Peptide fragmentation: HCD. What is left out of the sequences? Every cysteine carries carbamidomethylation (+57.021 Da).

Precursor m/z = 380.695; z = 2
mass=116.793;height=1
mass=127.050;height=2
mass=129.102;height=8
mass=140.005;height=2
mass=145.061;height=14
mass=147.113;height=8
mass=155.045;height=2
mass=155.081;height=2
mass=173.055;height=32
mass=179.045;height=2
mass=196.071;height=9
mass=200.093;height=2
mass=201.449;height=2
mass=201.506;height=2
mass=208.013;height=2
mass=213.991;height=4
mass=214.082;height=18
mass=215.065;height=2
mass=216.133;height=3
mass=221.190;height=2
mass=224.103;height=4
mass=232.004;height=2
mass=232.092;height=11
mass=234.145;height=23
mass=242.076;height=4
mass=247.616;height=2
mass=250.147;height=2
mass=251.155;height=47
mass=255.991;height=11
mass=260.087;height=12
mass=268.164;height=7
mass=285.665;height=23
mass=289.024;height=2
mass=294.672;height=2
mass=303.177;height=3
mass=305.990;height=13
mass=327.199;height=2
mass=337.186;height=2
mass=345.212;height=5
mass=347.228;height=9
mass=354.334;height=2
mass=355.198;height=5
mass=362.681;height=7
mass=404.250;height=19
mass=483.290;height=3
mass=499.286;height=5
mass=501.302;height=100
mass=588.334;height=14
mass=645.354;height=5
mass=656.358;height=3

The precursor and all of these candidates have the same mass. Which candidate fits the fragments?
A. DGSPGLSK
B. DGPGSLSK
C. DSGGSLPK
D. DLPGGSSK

Final answer: A, DGSPGLSK. Looking at matched b and y ions, we get 11 for A, 7 for B, 5 for C and 3 for D.

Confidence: 99%
Fragment assignments:
y1-H2O: 129.102
a2: 145.061
y1: 147.113
b2-H2O: 155.045
int. PG: 155.081
b2: 173.055
y2-H2O: 216.133
a3: 232.092
y2: 234.145
b3-H2O: 242.076
y5++: 251.155
b3: 260.087
int. PGL: 268.164
y6-H2O++: 285.665
y6++: 294.672
y3: 347.228
int. SPGL: 355.198
y4: 404.250
y5-H2O: 483.290
y5: 501.302
y6: 588.334
y7: 645.354